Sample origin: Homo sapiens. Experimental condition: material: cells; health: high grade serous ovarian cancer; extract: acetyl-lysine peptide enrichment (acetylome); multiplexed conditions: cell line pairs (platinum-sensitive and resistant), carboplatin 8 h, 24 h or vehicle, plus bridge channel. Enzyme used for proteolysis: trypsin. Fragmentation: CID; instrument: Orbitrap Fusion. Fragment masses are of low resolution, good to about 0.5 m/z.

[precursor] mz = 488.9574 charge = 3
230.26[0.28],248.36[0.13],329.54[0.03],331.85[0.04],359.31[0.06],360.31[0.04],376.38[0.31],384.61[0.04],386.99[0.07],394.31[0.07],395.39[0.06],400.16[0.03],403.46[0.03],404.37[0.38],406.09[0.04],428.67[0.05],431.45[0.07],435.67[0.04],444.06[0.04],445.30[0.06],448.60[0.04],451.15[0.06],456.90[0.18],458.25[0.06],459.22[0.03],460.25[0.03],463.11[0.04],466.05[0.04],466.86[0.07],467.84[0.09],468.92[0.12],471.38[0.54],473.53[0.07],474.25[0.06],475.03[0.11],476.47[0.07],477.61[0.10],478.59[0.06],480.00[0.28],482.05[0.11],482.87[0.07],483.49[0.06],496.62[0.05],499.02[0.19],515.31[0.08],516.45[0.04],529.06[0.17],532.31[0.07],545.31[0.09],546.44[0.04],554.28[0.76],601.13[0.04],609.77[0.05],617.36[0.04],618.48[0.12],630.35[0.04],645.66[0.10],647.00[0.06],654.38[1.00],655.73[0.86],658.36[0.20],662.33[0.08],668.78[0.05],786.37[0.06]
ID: [+229.1629]-EK[+42.0106]EQFRK[+229.1629]
Chance of being right: 99%
Modified residues: a TMT 6/10/11-plex tag on the N-terminus, acetylation on K2 and a TMT 6/10/11-plex tag on K7
Molecular formula: C60[13C]8H111N15[15N]2O18
Theoretical neutral mass: 1463.8502 Da
Matched intensity: 26%
Backbone bonds with an ion: 6 of 6
Protein match: Heterogeneous nuclear ribonucleoproteins A2/B1 (HNRNPA2B1, P22626)
Organism: Homo sapiens
Observed mass: 1463.850 Da
Order not shown by the fragments: none
Fragment assignments:
376.38: y1
532.31: y2
404.37: y4(2+)
468.92: y5(2+)
554.28: y6(2+)
529.06: b2
658.36: b3
786.37: b4
515.31: y2-NH3
630.35: a3